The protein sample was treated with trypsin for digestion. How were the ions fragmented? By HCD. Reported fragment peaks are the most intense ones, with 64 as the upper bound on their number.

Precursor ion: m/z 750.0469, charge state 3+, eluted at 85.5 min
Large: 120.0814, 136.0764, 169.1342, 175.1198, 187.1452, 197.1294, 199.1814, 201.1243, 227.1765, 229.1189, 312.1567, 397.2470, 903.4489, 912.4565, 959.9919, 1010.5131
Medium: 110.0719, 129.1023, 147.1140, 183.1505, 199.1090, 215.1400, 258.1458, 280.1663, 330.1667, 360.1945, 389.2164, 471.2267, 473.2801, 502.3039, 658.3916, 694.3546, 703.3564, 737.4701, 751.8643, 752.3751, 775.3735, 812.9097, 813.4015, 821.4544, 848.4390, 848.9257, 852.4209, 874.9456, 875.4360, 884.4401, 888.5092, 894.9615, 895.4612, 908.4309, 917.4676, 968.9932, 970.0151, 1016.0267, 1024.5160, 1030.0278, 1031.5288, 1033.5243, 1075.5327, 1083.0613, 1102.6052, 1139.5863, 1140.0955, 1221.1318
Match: unassigned